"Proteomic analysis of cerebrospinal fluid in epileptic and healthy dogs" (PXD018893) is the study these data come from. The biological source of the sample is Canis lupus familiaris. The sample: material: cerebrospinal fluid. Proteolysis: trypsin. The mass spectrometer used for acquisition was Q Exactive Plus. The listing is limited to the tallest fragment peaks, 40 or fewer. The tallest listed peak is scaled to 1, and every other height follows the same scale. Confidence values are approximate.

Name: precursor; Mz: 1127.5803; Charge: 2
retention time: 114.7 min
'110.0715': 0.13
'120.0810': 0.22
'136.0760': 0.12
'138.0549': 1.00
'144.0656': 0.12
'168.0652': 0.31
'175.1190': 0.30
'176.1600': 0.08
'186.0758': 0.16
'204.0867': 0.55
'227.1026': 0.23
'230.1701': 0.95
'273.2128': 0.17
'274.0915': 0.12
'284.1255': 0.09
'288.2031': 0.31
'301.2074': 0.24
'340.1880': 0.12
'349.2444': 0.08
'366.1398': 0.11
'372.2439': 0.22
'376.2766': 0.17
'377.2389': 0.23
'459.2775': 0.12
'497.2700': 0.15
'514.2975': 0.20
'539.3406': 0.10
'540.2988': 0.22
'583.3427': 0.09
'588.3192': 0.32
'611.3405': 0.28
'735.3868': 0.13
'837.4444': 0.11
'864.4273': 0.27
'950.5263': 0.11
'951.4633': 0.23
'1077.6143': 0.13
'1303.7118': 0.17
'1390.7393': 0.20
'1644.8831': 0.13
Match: (+229.16)-AASEFESPEGVFLFPELR
P(correct): 0.99
PTMs: a TMT 6/10/11-plex tag on the N-terminus
Error: -2.7 ppm
Matched intensity: 50%
Backbone bonds with an ion: 11 of 17
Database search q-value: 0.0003
Fragment annotation: 230.1701 is whole tag, 588.3192 is b(4), 288.2031 is y(2), 175.1190 is y(1), 864.4273 is b(6), 301.2074 is b(1), 951.4633 is b(7), 372.2439 is b(2), 120.0810 is immonium F, 514.2975 is y(4), 1390.7393 is y(12), 273.2128 is a(1), 1303.7118 is y(11), 497.2700 is y(4)-NH3, 1077.6143 is y(9), 735.3868 is b(5), 340.1880 is int(PEL), 459.2775 is b(3), 284.1255 is int(PEG)